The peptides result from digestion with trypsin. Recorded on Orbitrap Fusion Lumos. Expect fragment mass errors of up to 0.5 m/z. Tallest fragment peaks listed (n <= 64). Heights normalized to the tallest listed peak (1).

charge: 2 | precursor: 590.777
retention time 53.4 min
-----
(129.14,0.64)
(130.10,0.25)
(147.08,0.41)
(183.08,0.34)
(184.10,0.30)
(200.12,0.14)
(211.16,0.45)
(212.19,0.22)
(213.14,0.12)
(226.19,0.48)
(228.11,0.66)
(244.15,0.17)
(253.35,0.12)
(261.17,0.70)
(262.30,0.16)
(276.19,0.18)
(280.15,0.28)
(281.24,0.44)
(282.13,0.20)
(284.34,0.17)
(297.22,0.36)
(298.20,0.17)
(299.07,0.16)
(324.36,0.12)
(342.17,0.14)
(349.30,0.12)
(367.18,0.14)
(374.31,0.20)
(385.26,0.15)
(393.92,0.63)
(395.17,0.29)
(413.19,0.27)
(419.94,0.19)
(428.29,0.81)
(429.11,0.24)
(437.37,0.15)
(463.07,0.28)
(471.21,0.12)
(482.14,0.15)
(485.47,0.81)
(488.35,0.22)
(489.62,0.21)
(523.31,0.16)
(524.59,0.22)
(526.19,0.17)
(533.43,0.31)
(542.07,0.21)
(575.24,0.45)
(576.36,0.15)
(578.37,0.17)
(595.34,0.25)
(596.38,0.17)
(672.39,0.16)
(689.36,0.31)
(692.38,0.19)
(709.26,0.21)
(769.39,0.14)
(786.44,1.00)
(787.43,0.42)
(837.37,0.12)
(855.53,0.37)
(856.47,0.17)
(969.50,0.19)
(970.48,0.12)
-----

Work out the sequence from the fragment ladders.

The precursor has m/z 590.777 and charge 2+, which gives a neutral mass of 1179.539 Da.

Reading from the C-terminal end, the y series starts at water plus a proton (19.018):
y1 147.08: +128.06 = K/Q
y2 261.17: +114.09 = N
y3 374.31: +113.14 = L/I
y4 488.35: +114.04 = N
y5 575.24: +86.89 = S
y6 689.36: +114.12 = N
y7 786.44: +97.08 = P
The whole peptide (MH+) lies 394.11 above the last y ion, matching an unassigned stretch

Beginning at a proton (1.007), read the b ions from the N-terminus:
b2 228.11: +227.10 = a mass that would fit A + R, or K/Q + V, or L/I + N
b 395.17: +167.06 = an unassigned stretch

The steps fix (227.10 Da)(167.06 Da)PNSNLN(K/Q), where a mass stands for residues that they leave open. Each L may be isoleucine.

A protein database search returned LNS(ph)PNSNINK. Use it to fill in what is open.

LN accounts for the 227.10 gap (calc. 227.127).
S(ph) accounts for the 167.06 gap (calc. 166.998).
Total: 1179.529 Da calculated, 1179.539 Da from the precursor.

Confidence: 0.99
Ions assigned:
| m/z | ion |
|---|---|
| 147.08 | y_1 |
| 261.17 | y_2 |
| 374.31 | y_3 |
| 488.35 | y_4 |
| 575.24 | y_5 |
| 689.36 | y_6 |
| 786.44 | y_7 |
| 393.92 | y_7 2+ |
| 228.11 | b_2 |
| 395.17 | b_3 |
| 129.14 | y_1-H2O |
| 244.15 | y_2-NH3 |
| 769.39 | y_7-NH3 |
| 855.53 | y_8-H3PO4 |
| 428.29 | y_8-H3PO4 2+ |
| 969.50 | y_9-H3PO4 |
| 485.47 | y_9-H3PO4 2+ |
| 211.16 | b_2-NH3 |
| 297.22 | b_3-H3PO4 |
| 595.34 | b_6-H3PO4 |
| 709.26 | b_7-H3PO4 |
| 200.12 | a_2 |
| 367.18 | a_3 |
| 542.07 | p-H3PO4 2+ |
| 576.36 | y_5 M+1 |
| 787.43 | y_7 M+1 |
| 856.47 | y_8-H3PO4 M+1 |
| 970.48 | y_9-H3PO4 M+1 |